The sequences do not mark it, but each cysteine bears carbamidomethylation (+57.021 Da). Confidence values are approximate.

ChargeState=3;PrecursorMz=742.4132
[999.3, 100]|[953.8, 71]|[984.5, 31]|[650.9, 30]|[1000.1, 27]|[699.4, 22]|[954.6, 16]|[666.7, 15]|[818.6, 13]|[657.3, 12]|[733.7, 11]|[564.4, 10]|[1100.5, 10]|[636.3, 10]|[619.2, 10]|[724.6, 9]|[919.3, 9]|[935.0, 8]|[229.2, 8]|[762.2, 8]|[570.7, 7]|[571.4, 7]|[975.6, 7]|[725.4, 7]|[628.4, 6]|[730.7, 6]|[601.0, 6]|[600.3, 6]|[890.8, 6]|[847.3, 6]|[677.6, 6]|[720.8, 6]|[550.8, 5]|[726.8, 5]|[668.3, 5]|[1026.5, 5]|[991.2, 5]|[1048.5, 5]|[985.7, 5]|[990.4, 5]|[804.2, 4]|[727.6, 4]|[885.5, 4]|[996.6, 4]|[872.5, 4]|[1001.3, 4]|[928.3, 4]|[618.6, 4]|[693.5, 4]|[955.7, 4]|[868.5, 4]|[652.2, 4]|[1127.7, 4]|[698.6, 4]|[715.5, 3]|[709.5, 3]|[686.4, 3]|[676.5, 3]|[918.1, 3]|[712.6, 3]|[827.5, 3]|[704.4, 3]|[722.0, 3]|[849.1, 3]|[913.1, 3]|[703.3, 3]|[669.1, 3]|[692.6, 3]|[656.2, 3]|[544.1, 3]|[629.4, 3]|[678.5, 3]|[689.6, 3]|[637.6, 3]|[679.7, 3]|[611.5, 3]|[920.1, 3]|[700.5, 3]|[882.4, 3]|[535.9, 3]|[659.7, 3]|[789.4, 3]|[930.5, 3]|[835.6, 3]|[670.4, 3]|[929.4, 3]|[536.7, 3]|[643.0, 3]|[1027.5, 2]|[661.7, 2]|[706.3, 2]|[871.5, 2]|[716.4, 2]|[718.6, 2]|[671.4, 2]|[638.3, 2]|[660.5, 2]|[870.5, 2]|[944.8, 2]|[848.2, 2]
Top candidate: VIRIHPVDRLPPELGSGCPL, confident, 99%
Mods: only the fixed ones | Molecular formula: C99H165N29O27S | Calculated mass: 2224.2150 Da | Intensity explained: 27% | Protein match: FRAS1-related extracellular matrix protein 2 (FREM2, Q5SZK8) | Order taken from the database: V1-H5, P6-D8, R9-L10, P11-E13, G15-G17, P19-L20
Fragment annotation: y2 (229.2), b5 (619.2), b18^3 (666.7), b6-17 (699.4), b6-17+i (700.5), y7 (703.3), b14^2 (818.6), b17^2 (919.3), b8 (930.5), b18^2 (999.3), y10 (1026.5), y10+i (1027.5)

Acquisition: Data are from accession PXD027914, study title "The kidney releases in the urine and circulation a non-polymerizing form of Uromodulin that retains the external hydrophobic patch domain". organism=Homo sapiens. Sample details: method: Orbitrap Fusion Lumos, chymotrypsin digest, CID. Peptides were generated by digestion with chymotrypsin. Fragmentation type: CID. Fragment masses are of low resolution, good to about 0.5 m/z.